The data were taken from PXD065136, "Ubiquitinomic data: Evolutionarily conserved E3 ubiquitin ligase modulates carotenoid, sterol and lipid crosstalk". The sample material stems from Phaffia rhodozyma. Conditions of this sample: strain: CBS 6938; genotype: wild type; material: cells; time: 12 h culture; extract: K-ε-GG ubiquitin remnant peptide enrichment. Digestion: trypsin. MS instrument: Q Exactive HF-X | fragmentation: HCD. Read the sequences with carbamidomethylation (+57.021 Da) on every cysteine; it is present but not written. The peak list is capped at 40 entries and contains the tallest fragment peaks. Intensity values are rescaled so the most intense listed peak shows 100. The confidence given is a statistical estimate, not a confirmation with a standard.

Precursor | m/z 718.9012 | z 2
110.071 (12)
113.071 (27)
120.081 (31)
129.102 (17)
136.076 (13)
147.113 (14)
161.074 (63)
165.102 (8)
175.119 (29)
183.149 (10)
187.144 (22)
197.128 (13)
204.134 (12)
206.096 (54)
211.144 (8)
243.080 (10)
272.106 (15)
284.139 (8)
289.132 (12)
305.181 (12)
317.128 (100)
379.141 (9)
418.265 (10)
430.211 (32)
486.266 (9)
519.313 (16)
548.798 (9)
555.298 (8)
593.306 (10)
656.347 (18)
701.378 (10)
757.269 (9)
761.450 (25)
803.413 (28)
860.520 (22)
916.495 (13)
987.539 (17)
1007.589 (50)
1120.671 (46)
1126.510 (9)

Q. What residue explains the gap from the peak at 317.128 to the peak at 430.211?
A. The two peaks differ by 113.083; this matches leucine or isoleucine (L/I), residue mass 113.084.

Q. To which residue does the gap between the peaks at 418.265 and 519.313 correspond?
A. With a residue mass of 101.048, threonine (T) matches the gap of 101.048.

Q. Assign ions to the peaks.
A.
* 120.08 = imm. F
* 129.10 = y1-H2O
* 147.11 = y1
* 161.07 = a2
* 204.13 = y2
* 289.13 = a3
* 305.18 = y3
* 317.13 = b3
* 418.27 = y4
* 430.21 = b4
* 519.31 = y5
* 761.45 = y6
* 860.52 = y7
* 1007.59 = y8
* 1120.67 = y9

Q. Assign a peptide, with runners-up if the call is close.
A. GMQIFVK[+114.0429]TLTGK
Conf.: 0.99